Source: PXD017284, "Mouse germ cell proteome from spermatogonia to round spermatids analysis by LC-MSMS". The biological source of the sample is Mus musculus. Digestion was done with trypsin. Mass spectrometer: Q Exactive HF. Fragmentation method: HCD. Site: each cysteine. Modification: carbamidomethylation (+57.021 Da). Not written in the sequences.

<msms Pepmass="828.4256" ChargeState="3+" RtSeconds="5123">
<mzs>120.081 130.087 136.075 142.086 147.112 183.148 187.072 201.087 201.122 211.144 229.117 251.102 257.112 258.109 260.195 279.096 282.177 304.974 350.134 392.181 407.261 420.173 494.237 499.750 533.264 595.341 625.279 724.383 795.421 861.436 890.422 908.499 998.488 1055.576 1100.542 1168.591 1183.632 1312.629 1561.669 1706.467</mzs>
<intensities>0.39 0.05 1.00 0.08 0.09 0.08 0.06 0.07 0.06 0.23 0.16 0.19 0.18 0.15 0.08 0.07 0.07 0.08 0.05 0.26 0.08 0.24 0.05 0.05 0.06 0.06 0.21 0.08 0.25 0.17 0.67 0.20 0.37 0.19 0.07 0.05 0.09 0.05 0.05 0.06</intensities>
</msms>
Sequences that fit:
* VPSEPDPPAPLAEGAFLAETSFLK - 0.99
Mods: none
Molecular formula: C115H175N25O36
Monoisotopic mass: 2482.2632 Da
Precursor mass error: -3.3 ppm
Explained intensity: 42%
Bond coverage: 12 of 23
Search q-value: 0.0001
From protein: Zinc finger protein 687 (Znf687, Q9D2D7)
Observed mass: 2482.255 Da
Identified fragments:
m/z 890.422: b9
m/z 120.081: imm(F)
m/z 795.421: y7
m/z 625.279: b6
m/z 908.499: y8
m/z 1055.576: y9
m/z 258.109: int AEG
m/z 1183.632: y11
m/z 147.112: y1
m/z 724.383: y6
m/z 260.195: y2
m/z 407.261: y3
m/z 1100.542: b11
m/z 282.177: int APL
m/z 595.341: y5
m/z 130.087: y1-NH3